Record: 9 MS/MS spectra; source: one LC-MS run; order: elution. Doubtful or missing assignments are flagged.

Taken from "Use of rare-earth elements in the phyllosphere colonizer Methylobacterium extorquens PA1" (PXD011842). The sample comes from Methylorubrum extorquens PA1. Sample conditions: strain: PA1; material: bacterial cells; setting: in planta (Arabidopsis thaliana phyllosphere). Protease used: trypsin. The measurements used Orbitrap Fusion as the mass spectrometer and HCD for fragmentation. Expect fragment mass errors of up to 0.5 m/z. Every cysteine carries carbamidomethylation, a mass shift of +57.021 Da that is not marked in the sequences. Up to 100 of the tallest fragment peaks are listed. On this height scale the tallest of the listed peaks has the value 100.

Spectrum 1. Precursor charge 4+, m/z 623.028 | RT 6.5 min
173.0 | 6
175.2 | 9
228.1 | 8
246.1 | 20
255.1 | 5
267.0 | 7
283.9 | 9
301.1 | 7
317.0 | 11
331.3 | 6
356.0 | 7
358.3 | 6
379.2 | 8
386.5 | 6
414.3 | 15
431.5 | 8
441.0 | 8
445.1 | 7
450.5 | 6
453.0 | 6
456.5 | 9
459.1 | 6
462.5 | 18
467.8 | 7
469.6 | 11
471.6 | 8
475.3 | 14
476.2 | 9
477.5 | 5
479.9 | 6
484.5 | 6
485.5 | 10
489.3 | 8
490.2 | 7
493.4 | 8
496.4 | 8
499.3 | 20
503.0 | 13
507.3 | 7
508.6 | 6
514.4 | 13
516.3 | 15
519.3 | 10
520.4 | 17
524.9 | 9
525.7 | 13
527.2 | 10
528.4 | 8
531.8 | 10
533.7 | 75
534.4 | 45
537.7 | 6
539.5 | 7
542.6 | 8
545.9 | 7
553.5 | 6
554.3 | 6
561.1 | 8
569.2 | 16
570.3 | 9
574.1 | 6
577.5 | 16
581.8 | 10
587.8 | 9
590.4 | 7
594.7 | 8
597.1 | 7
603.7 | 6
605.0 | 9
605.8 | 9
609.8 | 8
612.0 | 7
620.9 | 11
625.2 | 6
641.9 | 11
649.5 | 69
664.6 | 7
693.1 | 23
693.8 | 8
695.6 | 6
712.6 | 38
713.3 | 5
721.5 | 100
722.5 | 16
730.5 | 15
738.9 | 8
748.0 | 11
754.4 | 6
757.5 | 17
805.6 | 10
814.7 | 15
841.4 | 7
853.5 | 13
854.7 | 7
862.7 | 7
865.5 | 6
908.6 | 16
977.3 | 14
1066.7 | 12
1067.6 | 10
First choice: SGTAN[Deamidated]STGANDAGSGSSPGASGKGHEAR [likely]; SGTANSTGAN[Deamidated]DAGSGSSPGASGKGHEAR [long shot]
Assigned peaks, taking the likeliest candidate: y1 = 175.2; y5 = 569.2; y7 = 754.4; y8 = 841.4; y11 = 1066.7; y11(2+) = 533.7; y12(2+) = 577.5; y13(2+) = 620.9; y14(2+) = 649.5; y15(2+) = 693.1; y15(3+) = 462.5; y16(2+) = 721.5; y18(2+) = 814.7; b4 = 317.0; b6 = 519.3; b11 = 977.3; b15(2+) = 625.2; b17(2+) = 712.6; b14-H2O(2+) = 587.8; b3-H2O or y2-H2O = 228.1; y2 or b3 = 246.1

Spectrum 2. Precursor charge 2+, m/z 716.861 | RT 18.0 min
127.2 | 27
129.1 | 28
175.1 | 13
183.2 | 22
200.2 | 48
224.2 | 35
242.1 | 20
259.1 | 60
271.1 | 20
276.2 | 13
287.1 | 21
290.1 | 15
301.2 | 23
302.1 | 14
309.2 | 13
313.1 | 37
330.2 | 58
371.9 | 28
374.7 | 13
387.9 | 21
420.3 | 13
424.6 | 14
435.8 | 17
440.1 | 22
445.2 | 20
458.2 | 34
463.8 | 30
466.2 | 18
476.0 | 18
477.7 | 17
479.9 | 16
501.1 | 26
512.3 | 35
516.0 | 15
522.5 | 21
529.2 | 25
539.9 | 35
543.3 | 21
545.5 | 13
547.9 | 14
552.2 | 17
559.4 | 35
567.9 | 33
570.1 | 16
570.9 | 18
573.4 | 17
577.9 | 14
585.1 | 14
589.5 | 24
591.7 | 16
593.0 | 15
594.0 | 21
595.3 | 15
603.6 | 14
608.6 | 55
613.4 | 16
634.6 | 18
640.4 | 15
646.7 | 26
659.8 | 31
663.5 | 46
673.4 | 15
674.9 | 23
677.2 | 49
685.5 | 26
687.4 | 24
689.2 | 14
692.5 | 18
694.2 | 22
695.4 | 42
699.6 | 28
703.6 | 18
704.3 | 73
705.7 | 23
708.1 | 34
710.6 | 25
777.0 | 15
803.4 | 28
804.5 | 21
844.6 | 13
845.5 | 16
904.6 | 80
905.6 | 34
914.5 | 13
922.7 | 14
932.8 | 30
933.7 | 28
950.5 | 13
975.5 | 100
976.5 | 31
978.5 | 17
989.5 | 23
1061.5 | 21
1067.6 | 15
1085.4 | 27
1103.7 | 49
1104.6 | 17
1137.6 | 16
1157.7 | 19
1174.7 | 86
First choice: [Carbamyl]-SKAQATVDNAQTR [very likely]
Modifications: carbamylation on the N-terminus | Molecular formula: C56H97N21O23 | Bonds covered: 8 of 12 | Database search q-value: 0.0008 | Protein's organism: Methylorubrum extorquens
Assigned peaks: y1 = 175.1; y2 = 276.2; y6 = 704.3; y7 = 803.4; y8 = 904.6; y9 = 975.5; y10 = 1103.7; y11 = 1174.7; b2 = 259.1; b3 = 330.2; b4 = 458.2; b5 = 529.2; y6-NH3 = 687.4; b2-NH3 = 242.1; b3-NH3 = 313.1; b5-NH3 = 512.3; precursor-H2O(2+) = 708.1; y8+i = 905.6; y9+i = 976.5; y10+i = 1104.6

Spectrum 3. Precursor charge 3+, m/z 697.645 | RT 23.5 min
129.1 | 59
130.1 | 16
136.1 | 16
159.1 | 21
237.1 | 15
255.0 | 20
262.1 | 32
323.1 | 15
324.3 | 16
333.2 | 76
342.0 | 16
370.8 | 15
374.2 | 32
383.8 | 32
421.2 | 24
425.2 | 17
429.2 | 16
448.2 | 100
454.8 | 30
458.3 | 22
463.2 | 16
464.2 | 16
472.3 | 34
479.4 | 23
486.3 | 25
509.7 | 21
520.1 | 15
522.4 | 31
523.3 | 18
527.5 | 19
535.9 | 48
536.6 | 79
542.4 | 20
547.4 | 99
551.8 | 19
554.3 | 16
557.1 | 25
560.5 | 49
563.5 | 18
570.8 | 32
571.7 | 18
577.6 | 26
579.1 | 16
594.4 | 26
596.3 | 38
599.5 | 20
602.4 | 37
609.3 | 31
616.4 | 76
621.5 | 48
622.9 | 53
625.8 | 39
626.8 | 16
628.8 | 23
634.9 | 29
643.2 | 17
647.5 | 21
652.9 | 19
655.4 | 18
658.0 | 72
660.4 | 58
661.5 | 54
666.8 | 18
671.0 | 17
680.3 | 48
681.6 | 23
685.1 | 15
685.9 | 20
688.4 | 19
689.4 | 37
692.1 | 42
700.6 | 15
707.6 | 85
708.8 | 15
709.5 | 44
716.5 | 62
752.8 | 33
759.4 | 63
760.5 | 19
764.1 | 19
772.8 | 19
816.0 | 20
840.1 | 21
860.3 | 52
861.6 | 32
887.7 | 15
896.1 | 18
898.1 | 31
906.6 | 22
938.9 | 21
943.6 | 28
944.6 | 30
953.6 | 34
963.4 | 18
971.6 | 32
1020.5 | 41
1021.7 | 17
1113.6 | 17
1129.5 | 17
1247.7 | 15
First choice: KGCDHGQCGACTVLVN[Deamidated]GTR [near certain]
Modifications: deamidation on N16 | Molecular formula: C81H135N29O30S3 | Bonds covered: 10 of 18 | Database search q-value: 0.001
Assigned peaks: y3 = 333.2; y4 = 448.2; y5 = 547.4; y6 = 660.4; y7 = 759.4; y8 = 860.3; y9 = 1020.5; y15(2+) = 816.0; y17(2+) = 953.6; b8(2+) = 472.3; b10(2+) = 536.6; b11(2+) = 616.4; b12(2+) = 666.8; b13(2+) = 716.5; b14(2+) = 772.8; y7+i = 760.5; y9+i = 1021.7

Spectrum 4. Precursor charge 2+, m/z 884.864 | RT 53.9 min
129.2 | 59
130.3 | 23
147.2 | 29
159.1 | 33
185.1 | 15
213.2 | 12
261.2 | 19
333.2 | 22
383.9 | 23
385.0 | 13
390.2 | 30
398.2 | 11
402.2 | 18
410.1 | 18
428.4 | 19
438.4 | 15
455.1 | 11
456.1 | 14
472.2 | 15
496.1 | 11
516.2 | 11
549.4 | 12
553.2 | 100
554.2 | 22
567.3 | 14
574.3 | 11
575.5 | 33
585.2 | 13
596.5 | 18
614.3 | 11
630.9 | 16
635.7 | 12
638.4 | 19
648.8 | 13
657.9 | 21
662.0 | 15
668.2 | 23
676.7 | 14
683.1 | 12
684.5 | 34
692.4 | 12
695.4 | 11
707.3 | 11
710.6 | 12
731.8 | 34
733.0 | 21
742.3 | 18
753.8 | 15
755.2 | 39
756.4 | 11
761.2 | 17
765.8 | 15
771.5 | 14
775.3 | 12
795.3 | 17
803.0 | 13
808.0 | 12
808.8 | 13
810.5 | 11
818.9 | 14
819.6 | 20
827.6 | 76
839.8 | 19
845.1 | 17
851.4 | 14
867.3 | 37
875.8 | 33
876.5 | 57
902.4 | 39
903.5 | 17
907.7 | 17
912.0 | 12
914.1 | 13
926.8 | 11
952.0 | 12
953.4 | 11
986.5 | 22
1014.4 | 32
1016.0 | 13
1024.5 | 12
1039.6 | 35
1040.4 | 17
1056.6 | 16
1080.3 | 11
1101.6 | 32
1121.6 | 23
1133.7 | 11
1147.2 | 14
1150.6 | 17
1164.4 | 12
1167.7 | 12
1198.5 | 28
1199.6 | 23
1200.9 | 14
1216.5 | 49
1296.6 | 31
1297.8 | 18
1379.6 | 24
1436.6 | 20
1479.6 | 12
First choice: N[Deamidated]GNDAEQHFSDYGWK [very likely]
Modifications: deamidation on N1 | Molecular formula: C77H101N21O28 | Bonds covered: 12 of 14 | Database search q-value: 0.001
Assigned peaks: y1 = 147.2; y2 = 333.2; y3 = 390.2; y4 = 553.2; y5 = 668.2; y6 = 755.2; y7 = 902.4; y8 = 1039.6; y9 = 1167.7; y10 = 1296.6; y10(2+) = 648.8; y11(2+) = 684.5; y14(2+) = 827.6; b4 = 402.2; b8 = 867.3; b9 = 1014.4; b10 = 1101.6; b11 = 1216.5; b12 = 1379.6; b13 = 1436.6; y1-H2O = 129.2; b5-H2O = 455.1; b5-NH3 = 456.1; b6-NH3 = 585.2; b11-H2O = 1198.5; a6 = 574.3; precursor-H2O(2+) = 875.8; imm. W = 159.1; y4+i = 554.2; y6+i = 756.4; y7+i = 903.5; y8+i = 1040.4; b11-H2O+i = 1199.6; y10+i = 1297.8

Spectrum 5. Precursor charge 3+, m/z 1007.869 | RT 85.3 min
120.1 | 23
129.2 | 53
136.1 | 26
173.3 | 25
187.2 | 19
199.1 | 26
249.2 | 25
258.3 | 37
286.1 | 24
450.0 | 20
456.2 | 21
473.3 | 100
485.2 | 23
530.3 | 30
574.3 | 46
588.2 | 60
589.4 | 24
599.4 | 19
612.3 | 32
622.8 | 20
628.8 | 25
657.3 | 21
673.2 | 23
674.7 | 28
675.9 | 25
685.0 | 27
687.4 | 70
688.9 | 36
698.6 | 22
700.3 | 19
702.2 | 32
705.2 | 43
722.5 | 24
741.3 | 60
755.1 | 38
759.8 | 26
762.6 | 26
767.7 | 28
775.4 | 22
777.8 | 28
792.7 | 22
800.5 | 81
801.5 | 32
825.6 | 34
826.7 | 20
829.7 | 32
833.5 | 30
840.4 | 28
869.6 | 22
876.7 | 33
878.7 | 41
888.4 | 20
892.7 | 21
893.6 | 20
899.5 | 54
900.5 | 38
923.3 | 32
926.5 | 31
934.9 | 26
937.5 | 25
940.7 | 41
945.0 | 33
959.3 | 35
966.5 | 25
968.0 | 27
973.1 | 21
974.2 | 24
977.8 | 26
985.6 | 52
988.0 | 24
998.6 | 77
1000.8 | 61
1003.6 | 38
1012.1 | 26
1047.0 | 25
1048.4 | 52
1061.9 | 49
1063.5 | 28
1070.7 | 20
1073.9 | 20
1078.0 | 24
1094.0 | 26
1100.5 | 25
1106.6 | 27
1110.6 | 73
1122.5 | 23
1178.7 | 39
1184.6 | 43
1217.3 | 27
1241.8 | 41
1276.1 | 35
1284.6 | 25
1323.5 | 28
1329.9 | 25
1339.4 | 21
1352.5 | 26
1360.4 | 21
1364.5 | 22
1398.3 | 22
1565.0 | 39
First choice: VKPEPGGTGTDAVIAEGLSGGEVVIVDGLQR with an M+1 precursor [very likely]
Modifications: none | Molecular formula: C130H218N36O46 | Bonds covered: 11 of 30 | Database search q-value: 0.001 | Protein's organism: Methylorubrum extorquens
Assigned peaks: y4 = 473.3; y5 = 588.2; y6 = 687.4; y7 = 800.5; y8 = 899.5; y9 = 998.6; y11 = 1184.6; y12 = 1241.8; y24(2+) = 1178.7; y27(2+) = 1284.6; b12 = 1110.6; b22(2+) = 1012.1; b23(2+) = 1061.9; b26(2+) = 1217.3; y4-NH3 = 456.2; y5+i = 589.4; y7+i = 801.5; y8+i = 900.5

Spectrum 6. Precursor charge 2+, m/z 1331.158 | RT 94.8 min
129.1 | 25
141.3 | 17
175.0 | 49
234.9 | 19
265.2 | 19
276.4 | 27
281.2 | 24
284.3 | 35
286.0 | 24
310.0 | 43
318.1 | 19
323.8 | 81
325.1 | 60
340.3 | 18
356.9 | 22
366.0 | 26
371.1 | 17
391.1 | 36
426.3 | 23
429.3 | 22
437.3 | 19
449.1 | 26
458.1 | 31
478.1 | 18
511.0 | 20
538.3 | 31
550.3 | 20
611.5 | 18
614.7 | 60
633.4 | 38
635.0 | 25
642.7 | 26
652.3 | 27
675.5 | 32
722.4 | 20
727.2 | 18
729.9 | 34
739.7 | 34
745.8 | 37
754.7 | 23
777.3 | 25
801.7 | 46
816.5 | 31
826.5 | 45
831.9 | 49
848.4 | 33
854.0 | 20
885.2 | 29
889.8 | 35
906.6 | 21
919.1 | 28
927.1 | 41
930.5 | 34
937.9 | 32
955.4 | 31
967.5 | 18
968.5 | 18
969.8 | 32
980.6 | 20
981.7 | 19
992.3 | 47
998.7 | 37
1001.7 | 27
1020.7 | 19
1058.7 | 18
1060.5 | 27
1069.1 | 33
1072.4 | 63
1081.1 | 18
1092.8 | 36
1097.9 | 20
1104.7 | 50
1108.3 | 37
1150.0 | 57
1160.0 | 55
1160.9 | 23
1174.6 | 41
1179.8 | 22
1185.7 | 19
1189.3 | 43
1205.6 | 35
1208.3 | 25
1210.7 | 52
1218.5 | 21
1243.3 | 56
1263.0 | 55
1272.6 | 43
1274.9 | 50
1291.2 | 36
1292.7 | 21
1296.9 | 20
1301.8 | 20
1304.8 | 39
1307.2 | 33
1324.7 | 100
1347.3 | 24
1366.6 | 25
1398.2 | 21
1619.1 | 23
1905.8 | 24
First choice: ICTFEASPDALVMQVATPDPAGLTR with an M+1 precursor [near certain]
Modifications: only the fixed ones | Molecular formula: C115H186N30O38S2 | Bonds covered: 9 of 24 | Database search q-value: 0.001
Assigned peaks: y1 = 175.0; y2 = 276.4; y8 = 826.5; y10 = 998.7; b6 = 722.4; b8 = 906.6; b10 = 1092.8; b11 = 1205.6; b12 = 1304.8; y4-NH3 = 429.3; y10-H2O = 980.6; b5-H2O = 633.4

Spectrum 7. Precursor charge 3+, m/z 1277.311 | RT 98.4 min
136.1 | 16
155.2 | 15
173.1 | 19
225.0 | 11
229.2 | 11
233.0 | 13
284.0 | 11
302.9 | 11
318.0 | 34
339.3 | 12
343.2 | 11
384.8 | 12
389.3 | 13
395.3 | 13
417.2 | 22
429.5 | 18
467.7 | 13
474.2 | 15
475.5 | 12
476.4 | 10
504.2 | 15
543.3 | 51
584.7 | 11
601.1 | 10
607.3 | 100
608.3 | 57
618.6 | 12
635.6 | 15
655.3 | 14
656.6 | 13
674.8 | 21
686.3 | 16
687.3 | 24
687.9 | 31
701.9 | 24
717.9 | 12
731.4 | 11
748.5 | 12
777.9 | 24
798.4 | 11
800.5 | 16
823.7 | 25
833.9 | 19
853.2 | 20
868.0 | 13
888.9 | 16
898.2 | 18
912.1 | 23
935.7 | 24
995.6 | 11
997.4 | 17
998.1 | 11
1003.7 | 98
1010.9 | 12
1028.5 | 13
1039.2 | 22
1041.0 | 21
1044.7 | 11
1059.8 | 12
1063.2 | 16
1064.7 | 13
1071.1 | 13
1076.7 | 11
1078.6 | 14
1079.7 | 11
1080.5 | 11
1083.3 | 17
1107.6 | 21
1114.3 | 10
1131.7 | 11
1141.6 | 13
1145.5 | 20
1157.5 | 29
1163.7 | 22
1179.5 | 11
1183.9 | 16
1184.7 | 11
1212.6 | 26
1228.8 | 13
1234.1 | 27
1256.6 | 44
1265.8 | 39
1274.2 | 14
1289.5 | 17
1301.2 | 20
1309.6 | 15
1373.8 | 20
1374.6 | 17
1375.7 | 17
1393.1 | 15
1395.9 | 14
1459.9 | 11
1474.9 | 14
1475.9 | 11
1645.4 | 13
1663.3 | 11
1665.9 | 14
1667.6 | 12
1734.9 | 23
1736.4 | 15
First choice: TAALELATHGITVNCISPGYVWTPLVESQIPDTM[Oxidation]K with an M+1 precursor [very likely]
Modifications: oxidation on M34 | Molecular formula: C170H270N42O54S2 | Bonds covered: 11 of 34 | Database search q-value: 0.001
Assigned peaks: y3 = 395.3; y5 = 607.3; y8 = 935.7; y9 = 1064.7; y10 = 1163.7; y12 = 1373.8; y13 = 1474.9; y18(2+) = 1039.2; b2 = 173.1; b11 = 1078.6; b16 = 1665.9; b23(2+) = 1228.8; b2-H2O = 155.2; b4-H2O = 339.3; imm. Y = 136.1; b11+i = 1079.7; y12+i = 1374.6; y13+i = 1475.9

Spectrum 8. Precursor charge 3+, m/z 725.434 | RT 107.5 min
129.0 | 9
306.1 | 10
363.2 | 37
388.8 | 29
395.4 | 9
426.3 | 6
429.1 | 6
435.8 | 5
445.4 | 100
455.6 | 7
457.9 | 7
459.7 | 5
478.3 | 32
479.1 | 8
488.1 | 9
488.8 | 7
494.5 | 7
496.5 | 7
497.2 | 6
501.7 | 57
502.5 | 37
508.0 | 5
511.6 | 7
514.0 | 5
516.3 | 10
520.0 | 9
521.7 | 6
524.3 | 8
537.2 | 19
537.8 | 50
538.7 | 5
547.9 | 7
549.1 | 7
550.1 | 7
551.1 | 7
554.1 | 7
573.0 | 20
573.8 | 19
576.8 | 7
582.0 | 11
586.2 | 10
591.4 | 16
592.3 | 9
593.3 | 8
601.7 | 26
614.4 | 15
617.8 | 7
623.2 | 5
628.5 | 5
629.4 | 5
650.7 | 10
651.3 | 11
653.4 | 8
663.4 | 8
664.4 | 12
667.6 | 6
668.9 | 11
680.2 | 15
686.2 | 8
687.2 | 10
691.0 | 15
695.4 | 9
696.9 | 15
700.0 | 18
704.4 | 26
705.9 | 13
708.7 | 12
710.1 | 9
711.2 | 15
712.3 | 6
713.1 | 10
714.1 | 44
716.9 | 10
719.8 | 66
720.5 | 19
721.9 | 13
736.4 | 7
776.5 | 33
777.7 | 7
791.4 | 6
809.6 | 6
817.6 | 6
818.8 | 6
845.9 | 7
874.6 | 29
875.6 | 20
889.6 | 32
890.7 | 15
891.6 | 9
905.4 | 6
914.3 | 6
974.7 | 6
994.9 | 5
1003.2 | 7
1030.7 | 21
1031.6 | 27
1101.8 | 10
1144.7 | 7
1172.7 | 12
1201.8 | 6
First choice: RNPVPVLLIAAGVGLLLN[Deamidated]GMR [near certain]
Modifications: deamidation on N18 | Molecular formula: C98H172N28O25S | Bonds covered: 13 of 20 | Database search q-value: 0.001 | Protein's organism: Methylorubrum extorquens
Assigned peaks: y3 = 363.2; y4 = 478.3; y5 = 591.4; y6 = 704.4; y7 = 817.6; y8 = 874.6; y10 = 1030.7; y11 = 1101.8; y12 = 1172.7; y14(2+) = 700.0; b6 = 663.4; b7 = 776.5; b7(2+) = 388.8; b8 = 889.6; b8(2+) = 445.4; b9(2+) = 501.7; b10(2+) = 537.8; b11 = 1144.7; b11(2+) = 573.0; b12 = 1201.8; b12(2+) = 601.7; b13(2+) = 651.3; a9 = 974.7; precursor-H2O(3+) = 719.8; y4+i = 479.1; y8+i = 875.6; b8+i = 890.7

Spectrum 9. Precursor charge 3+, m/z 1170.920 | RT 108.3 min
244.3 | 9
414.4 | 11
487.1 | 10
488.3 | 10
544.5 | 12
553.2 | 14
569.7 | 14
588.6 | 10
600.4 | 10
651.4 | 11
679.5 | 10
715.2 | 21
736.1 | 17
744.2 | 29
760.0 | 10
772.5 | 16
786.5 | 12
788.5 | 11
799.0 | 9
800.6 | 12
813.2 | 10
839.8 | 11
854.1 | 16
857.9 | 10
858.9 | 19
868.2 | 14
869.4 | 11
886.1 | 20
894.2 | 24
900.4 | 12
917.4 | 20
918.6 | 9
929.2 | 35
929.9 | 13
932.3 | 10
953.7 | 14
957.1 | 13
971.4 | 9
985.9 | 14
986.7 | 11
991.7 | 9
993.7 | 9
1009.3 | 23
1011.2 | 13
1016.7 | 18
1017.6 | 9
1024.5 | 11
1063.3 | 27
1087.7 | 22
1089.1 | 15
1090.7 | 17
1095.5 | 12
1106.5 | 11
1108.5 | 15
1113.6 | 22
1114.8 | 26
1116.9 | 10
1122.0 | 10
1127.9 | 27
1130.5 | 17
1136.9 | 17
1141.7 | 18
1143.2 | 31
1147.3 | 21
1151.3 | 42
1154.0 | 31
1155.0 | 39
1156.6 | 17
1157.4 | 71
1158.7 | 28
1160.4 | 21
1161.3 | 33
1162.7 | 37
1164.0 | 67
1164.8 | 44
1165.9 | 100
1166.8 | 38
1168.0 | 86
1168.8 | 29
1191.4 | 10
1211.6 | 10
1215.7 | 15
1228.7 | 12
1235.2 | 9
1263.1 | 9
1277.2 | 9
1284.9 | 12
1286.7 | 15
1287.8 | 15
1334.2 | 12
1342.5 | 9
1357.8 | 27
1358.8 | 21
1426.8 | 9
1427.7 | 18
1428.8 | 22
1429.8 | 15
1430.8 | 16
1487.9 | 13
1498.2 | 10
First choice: [Carbamyl]-EANETAGEVADKEVLDAALLAAAQAVEHYEIAR [likely]
Assigned peaks: y5 = 651.4; y6 = 788.5; y7 = 917.4; y8 = 1016.7; y9 = 1087.7; y9(2+) = 544.5; y10 = 1215.7; y11 = 1286.7; y12 = 1357.8; y13 = 1428.8; y22(2+) = 1191.4; y25(2+) = 1334.2; y27(2+) = 1426.8; b11 = 1130.5; b14(2+) = 744.2; b15(2+) = 800.6; b18(2+) = 929.2; b28(2+) = 1430.8; b2 or b4(2+) = 244.3; y7+i = 918.6; y8+i = 1017.6; y11+i = 1287.8; y12+i = 1358.8; y13+i = 1429.8